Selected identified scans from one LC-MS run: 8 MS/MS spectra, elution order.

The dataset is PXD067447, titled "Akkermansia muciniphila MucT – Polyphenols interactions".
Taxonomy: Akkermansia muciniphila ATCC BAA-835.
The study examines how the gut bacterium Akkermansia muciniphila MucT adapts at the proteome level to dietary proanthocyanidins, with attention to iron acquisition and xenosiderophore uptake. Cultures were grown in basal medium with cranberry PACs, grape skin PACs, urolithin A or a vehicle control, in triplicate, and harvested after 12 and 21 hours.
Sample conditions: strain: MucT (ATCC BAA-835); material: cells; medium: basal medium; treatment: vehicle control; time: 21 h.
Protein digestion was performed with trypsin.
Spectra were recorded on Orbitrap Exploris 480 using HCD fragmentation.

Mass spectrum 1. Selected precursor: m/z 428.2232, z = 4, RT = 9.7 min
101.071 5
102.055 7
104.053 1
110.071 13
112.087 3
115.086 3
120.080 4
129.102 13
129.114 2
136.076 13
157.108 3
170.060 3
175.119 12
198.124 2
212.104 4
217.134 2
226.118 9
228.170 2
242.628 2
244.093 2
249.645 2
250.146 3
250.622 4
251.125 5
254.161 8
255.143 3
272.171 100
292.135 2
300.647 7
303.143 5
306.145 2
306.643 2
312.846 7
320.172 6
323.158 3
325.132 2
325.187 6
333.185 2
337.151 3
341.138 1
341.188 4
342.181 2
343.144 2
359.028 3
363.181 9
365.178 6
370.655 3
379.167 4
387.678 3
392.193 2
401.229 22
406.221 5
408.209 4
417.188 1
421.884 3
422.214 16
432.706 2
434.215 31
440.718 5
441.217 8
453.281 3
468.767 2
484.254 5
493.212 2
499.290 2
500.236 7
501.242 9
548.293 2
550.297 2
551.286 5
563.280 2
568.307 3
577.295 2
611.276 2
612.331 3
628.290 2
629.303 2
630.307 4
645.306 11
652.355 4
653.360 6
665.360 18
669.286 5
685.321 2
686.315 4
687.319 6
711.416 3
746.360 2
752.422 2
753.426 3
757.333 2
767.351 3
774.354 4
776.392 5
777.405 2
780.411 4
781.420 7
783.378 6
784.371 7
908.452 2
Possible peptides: {"YRNPNEPQVKPDPR": "99%"}
Precursor error: -0.5 ppm | Backbone bonds with an ion: 8 of 13 | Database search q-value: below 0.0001
Peak assignments: 101.07 imm(Q), 102.06 imm(E), 112.09 imm(R-NH3), 129.11 imm(R), 136.08 imm(Y), 157.11 y1-H2O, 175.12 y1, 198.12 internal PQ-CO, 212.10 internal NP, 226.12 internal PQ, 228.17 internal VK, 242.63 y4++, 244.09 internal NE, 255.14 y2-NH3, 272.17 y2, 303.14 b2-NH3, 312.85 y8+++, 320.17 b2, 323.16 b5++, 325.19 internal PQV, 379.17 b6-NH3++, 387.68 b6++, 406.22 a3, 417.19 b3-NH3, 434.22 b3, 453.28 internal PQVK, 468.77 y8++, 484.25 y4, 500.24 b8++, 628.29 b5-NH3, 645.31 b5, 665.36 internal PQVKPD, 711.42 y6, 746.36 a6, 757.33 b6-NH3, 774.35 b6
Likely also present: RPFPPGQHGMR (3+, m/z 427.22): 254.16 b2, 363.18 y3, 401.23 b3, 652.36 b6, 685.32 y6, 780.41 b7

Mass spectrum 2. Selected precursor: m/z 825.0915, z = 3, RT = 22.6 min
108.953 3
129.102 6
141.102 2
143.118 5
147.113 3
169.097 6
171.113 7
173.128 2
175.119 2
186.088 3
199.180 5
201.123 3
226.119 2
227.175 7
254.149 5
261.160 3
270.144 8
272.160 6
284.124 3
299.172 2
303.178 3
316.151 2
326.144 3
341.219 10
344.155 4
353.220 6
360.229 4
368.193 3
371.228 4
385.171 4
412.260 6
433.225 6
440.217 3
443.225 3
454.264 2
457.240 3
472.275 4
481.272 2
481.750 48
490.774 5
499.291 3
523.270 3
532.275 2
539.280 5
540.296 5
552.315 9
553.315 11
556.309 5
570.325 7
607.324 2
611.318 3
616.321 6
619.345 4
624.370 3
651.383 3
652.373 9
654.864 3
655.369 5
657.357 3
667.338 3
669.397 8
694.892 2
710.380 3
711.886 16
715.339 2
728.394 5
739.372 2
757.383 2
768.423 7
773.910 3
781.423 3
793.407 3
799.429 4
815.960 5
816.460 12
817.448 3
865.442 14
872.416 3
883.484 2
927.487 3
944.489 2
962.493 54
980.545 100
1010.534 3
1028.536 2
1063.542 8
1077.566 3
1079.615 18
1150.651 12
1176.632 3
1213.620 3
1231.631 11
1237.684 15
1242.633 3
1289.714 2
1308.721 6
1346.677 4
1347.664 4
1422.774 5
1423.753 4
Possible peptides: {"AVTVTGQAAQTVDPATPPTGQAYTK": "98%"}
Precursor error: +1.2 ppm | Backbone bonds with an ion: 15 of 24 | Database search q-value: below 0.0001
Peak assignments: 129.10 y1-H2O, 143.12 a2, 147.11 y1, 171.11 b2, 254.15 b3-H2O, 270.14 internal PAT, 272.16 b3, 284.12 internal DPA, 316.15 internal TVD, 353.22 b4-H2O, 371.23 b4, 385.17 internal DPAT, 433.23 y8++, 454.26 b5-H2O, 472.28 b5, 481.75 y9++, 523.27 y10-H2O++, 532.28 y10++, 616.32 y12++, 657.36 b7, 667.34 y6, 710.38 b8-H2O, 728.39 b8, 781.42 b9-H2O, 799.43 b9, 865.44 y8, 927.49 b10, 944.49 y9-H2O, 962.49 y9, 1010.53 b11-H2O, 1028.54 b11, 1063.54 y10, 1213.62 y12-H2O, 1231.63 y12, 1242.63 b13
Likely also present: LLNASAVPCKVHLGAR (2+, m/z 824.97): 175.12 y1, 227.18 b2, 303.18 y3, 341.22 b3, 499.29 b5, 570.33 b6, 669.40 b7, 980.55 y9, 1079.62 y10, 1150.65 y11, 1237.68 y12, 1308.72 y13

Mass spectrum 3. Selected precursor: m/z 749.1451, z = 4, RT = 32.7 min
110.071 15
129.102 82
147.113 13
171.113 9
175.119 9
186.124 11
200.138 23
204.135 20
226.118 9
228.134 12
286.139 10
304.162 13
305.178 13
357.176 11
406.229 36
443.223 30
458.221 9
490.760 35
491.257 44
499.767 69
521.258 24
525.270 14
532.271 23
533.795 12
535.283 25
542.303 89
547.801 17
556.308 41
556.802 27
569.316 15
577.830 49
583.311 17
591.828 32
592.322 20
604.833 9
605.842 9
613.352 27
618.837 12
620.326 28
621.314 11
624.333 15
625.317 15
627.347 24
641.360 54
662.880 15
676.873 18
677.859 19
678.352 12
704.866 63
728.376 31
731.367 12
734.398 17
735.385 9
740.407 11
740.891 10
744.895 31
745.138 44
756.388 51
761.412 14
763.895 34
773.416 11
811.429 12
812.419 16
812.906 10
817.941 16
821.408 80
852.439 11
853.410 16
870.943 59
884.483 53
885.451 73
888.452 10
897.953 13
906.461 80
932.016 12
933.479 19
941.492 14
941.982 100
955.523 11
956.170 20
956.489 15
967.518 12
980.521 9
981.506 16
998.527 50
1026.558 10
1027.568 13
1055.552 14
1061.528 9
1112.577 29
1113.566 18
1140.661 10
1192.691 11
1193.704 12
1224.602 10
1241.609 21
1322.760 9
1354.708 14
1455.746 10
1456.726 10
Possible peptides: {"KGQEVVDKNIAAVDATLENLHQVDTTGK": "99%"}
Precursor error: +1.6 ppm | Backbone bonds with an ion: 22 of 27 | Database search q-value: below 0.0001
Peak assignments: 110.07 imm(H), 129.10 y1-H2O, 147.11 y1, 171.11 internal AV, 186.12 b2, 200.14 internal NI-CO, 204.14 y2, 228.13 internal NI, 286.14 internal AVD, 305.18 y3, 357.18 internal QEV, 406.23 y4, 443.22 b4, 490.76 b9-H2O++, 491.26 b9-NH3++, 499.77 b9++, 521.26 y5, 525.27 b5-NH3, 547.80 b10-NH3++, 556.31 b10++, 583.31 b11-NH3++, 591.83 b11++, 618.84 b12-NH3++, 620.33 y6, 621.31 y11++, 624.33 b6-NH3, 627.35 b12++, 641.36 b6, 676.87 b13++, 677.86 y12++, 728.38 y13++, 731.37 y7-NH3, 734.40 b14++, 744.90 p-NH3++++, 756.39 b7, 763.90 y14++, 811.43 b16-H2O++, 812.91 y15-NH3++, 821.41 y15++, 870.94 y16++, 884.48 b8, 885.45 y8, 897.95 y17-NH3++, 906.46 y17++, 933.48 y18-NH3++, 941.49 b18++, 941.98 y18++, 980.52 b9-H2O, 981.51 b9-NH3, 998.53 b9, 1055.55 y20++, 1112.58 y10, 1224.60 y11-NH3, 1241.61 y11, 1354.71 y12, 1455.75 y13

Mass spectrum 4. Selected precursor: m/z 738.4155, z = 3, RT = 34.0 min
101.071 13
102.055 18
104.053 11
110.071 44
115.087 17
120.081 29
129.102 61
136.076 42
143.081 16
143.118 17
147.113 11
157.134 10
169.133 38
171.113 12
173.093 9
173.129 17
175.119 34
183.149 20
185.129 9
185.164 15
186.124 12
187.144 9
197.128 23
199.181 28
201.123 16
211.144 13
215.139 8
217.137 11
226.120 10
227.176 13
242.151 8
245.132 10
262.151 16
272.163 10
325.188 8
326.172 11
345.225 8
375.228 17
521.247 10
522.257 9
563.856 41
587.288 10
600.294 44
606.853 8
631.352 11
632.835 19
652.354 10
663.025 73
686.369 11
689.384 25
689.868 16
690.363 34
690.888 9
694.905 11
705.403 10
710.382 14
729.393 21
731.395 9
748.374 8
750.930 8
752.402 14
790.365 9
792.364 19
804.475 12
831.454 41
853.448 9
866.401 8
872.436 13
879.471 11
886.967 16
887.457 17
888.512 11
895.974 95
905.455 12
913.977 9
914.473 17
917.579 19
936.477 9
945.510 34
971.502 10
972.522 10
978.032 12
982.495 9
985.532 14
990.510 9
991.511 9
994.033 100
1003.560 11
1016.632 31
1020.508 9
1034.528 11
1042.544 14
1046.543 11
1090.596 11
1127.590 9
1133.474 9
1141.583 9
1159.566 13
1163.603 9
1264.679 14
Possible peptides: {"ILPVEGTDFDLRKAALLGER": "90%"}
Precursor error: +1.4 ppm | Backbone bonds with an ion: 7 of 19 | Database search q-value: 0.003
Peak assignments: 102.06 imm(E), 120.08 imm(F), 175.12 y1, 199.18 a2, 227.18 b2, 326.17 internal PVE, 563.86 y10++, 663.03 y18+++, 694.91 y12++, 831.45 y15++, 886.97 y16-H2O++, 887.46 y16-NH3++, 895.97 y16++, 945.51 y17++, 994.03 y18++
Likely also present: AALSSMEEAEHFNSLGALYGKTVHVHLGVDTGMGR (5+, m/z 737.77): 143.08 b2, 521.25 y5, 792.36 y8, 905.46 y9, 1141.58 y11

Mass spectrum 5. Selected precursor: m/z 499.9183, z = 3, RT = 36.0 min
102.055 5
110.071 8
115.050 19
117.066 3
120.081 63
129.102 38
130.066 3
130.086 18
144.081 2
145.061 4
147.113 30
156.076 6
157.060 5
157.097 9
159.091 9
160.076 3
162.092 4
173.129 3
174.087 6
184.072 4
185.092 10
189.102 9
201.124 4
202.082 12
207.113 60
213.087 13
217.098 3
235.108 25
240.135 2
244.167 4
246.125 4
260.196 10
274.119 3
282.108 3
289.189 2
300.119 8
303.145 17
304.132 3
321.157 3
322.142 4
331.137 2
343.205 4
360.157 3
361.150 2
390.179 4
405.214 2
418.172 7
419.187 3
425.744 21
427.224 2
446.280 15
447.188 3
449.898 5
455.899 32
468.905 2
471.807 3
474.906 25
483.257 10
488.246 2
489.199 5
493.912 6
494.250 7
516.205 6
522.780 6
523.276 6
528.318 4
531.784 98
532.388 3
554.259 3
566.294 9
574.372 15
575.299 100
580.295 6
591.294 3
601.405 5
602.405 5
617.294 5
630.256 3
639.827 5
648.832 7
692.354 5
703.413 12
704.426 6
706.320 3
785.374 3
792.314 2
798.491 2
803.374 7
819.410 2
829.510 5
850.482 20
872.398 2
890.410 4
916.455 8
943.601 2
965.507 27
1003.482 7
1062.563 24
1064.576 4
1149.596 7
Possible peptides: {"GGSFSPDFEKWLK": "99%"}
Precursor error: +2.1 ppm | Backbone bonds with an ion: 11 of 12 | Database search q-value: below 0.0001
Peak assignments: 102.06 imm(E), 115.05 b2, 117.07 internal GS-CO, 120.08 imm(F), 129.10 y1-H2O, 130.09 y1-NH3, 145.06 internal GS, 147.11 y1, 157.10 internal SP-CO, 159.09 imm(W), 174.09 a3, 184.07 b3-H2O, 185.09 internal SP, 202.08 b3, 207.11 internal SF-CO, 213.09 internal PD, 217.10 internal SF-H2O, 235.11 internal SF, 260.20 y2, 282.11 internal SPD-H2O, 300.12 internal SPD, 322.14 internal SFS, 331.14 b4-H2O, 343.21 y5-H2O++, 360.16 internal PDF, 405.21 internal FEK, 418.17 b5-H2O, 425.74 y6++, 446.28 y3, 447.19 internal FSPD, 483.26 y7++, 489.20 internal PDFE, 493.91 p-H2O+++, 494.25 p-H2O+++ iso1, 522.78 y8-H2O++, 523.28 y8-NH3++, 531.78 y8++, 566.29 y9-H2O++, 574.37 y4, 575.30 y9++, 591.29 internal FEKW, 617.29 internal PDFEK, 630.26 b7-H2O, 639.83 y10-H2O++, 648.83 y10++, 692.35 y11++, 703.41 y5, 803.37 internal PDFEKW, 850.48 y6, 965.51 y7, 1062.56 y8, 1149.60 y9

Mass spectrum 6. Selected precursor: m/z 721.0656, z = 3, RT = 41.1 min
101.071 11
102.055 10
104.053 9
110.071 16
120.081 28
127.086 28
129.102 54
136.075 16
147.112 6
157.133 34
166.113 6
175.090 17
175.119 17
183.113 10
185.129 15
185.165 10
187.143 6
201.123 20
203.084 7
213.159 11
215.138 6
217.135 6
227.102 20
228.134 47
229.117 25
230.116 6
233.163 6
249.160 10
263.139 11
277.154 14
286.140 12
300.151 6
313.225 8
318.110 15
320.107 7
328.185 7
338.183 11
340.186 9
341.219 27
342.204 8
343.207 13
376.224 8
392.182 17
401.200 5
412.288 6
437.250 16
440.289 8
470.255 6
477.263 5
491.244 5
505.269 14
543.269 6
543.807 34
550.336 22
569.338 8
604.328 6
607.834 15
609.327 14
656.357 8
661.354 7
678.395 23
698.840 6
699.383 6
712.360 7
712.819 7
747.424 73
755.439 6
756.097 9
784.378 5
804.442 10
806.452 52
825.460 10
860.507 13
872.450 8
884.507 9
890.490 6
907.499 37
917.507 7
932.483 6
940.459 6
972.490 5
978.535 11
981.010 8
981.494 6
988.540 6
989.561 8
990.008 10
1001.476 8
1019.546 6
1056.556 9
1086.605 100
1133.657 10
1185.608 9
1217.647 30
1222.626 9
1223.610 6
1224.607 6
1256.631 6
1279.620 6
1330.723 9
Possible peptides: {"GAVLVEVYIMPEIPGHLPAR": "99%"}
Precursor error: -0.7 ppm | Backbone bonds with an ion: 12 of 19 | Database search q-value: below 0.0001
Peak assignments: 101.07 a2, 102.06 imm(E), 104.05 imm(M), 110.07 imm(H), 136.08 imm(Y), 175.12 y1, 228.13 b3, 313.23 a4, 328.19 internal VEV, 340.19 internal PEI, 341.22 b4, 342.20 internal LVE, 343.21 y3, 376.22 internal VYI, 392.18 internal EVY, 440.29 b5, 505.27 internal EVYI, 543.81 y10++, 569.34 b6, 609.33 y11++, 747.42 y7, 860.51 y8, 989.56 y9, 1086.61 y10, 1217.65 y11, 1330.72 y12
Likely also present: AIDTLKLEGDEATGAQIVYR (3+, m/z 721.71): 185.13 b2, 338.18 y2, 401.20 b4, 437.25 y3, 550.34 y4, 678.40 y5, 806.45 y7, 884.51 b8, 907.50 y8, 978.54 y9, 1056.56 b10, 1185.61 b11, 1256.63 b12, 1279.62 y12

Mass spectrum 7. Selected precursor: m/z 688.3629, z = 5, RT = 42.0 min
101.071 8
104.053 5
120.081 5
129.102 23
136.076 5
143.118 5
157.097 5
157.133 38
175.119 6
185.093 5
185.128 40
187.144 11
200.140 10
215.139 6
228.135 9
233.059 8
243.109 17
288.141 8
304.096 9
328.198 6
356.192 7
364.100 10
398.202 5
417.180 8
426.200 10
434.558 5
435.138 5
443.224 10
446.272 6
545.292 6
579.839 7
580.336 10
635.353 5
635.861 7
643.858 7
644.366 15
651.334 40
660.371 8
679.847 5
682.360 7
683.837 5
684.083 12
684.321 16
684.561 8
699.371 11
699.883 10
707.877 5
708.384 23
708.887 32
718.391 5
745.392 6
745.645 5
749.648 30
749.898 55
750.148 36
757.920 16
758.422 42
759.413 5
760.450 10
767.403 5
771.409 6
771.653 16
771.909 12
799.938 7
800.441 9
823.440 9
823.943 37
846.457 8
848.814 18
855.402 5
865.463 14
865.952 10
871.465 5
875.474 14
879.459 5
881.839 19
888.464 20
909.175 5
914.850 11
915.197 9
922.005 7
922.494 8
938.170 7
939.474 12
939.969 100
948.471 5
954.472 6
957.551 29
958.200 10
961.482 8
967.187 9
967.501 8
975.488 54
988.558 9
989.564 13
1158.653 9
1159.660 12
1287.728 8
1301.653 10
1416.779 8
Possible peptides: {"GANLSPSAQNDLEVAKIMALIPDKDWNGVKSR": "90%"}
Precursor error: +0.2 ppm | Backbone bonds with an ion: 14 of 31 | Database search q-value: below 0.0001
Peak assignments: 101.07 a2, 104.05 imm(M), 175.12 y1, 243.11 b3, 328.20 a4, 356.19 b4, 426.20 b5-NH3, 434.56 y11+++, 443.22 b5, 545.29 y9++, 651.33 y11++, 660.37 y6, 699.37 y12-NH3++, 707.88 y12++, 799.94 y14++, 800.44 y14++ iso1, 846.46 y7, 865.46 y15++, 871.47 y23+++, 922.01 y16++, 961.48 y8, 1301.65 y11
Likely also present: IACEMVEQGLIDWKTAVR (3+, m/z 688.02): 185.13 b2, 417.18 b4, 446.27 y4, 760.45 y6, 875.47 y7, 988.56 y8

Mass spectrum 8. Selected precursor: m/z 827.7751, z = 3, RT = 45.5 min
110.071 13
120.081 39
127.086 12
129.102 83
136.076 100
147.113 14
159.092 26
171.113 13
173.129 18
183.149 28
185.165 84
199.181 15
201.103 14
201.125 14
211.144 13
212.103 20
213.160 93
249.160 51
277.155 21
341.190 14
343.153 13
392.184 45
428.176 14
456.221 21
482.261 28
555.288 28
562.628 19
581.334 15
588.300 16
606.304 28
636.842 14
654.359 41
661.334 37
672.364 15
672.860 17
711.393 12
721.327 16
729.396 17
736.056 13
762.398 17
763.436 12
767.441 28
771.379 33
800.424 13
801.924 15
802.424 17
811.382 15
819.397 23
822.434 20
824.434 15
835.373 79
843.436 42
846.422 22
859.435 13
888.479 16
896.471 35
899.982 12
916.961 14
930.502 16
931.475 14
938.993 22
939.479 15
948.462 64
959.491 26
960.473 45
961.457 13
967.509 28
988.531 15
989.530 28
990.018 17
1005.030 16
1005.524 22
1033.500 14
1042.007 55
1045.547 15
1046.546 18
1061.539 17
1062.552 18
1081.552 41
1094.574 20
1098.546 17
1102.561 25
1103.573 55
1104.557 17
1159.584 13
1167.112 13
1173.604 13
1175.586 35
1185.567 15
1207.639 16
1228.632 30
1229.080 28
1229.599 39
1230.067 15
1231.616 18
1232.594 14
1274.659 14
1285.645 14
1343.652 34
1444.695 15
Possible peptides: {"YLDLTTKASTLVNLLNDAEKCR": "90%"}
Precursor error: +3.6 ppm | Backbone bonds with an ion: 10 of 21 | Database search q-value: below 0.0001
Peak assignments: 136.08 imm(Y), 249.16 a2, 277.16 b2, 392.18 b3, 588.30 y10++, 606.30 b5, 721.33 y6, 767.44 b14++, 835.37 y7, 888.48 b8-H2O, 948.46 y8, 1045.55 y19++, 1061.54 y9, 1094.57 b10, 1175.59 y10, 1207.64 b11, 1274.66 y11